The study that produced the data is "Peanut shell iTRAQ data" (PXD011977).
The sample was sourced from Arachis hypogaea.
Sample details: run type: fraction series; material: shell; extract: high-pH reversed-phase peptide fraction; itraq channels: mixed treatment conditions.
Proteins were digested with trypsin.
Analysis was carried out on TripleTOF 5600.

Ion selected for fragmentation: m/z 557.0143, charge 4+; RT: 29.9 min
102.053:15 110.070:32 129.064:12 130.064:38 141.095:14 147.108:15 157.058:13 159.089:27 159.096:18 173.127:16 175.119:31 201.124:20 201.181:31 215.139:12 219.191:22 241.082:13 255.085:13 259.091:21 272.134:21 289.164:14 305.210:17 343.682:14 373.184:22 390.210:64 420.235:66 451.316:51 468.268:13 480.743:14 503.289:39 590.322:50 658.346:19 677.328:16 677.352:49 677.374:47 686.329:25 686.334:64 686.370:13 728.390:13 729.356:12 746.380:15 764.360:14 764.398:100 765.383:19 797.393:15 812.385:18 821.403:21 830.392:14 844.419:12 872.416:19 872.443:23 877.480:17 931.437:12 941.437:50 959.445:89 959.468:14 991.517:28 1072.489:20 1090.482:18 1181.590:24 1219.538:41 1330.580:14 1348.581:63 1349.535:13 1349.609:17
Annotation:
110.070: immonium H
173.127: internal-IS-CO
175.119: y1
201.124: internal-IS
215.139: internal-LT
241.082: internal-EE-H2O
259.091: internal-EE
272.134: y2-NH3
289.164: y2
305.210: whole tag
373.184: y3-NH3
390.210: y3
420.235: b1
503.289: y4
590.322: y5
658.346: a3
677.328: y12^2
677.352: y6
686.334: b3
746.380: y7-H2O
764.398: y7
844.419: a4
872.416: b4
877.480: y8
941.437: b5-H2O
959.445: b5
1072.489: b6-H2O
1090.482: b6
1219.538: b7
1330.580: b8-H2O
1348.581: b8
Ranking:
1. [+304.2054]-DHEWSMEEISSSLTNR (confidence 99%)
PTMs: an iTRAQ 8-plex tag on the N-terminus
Mass error: -4.1 ppm
Protein: 1,4-alpha-glucan-branching enzyme 1, chloroplastic/amyloplastic (Ahy_A07g034846, A0A445CD40)
Observed mass: 2224.028 Da
Order taken from the database: H2-E3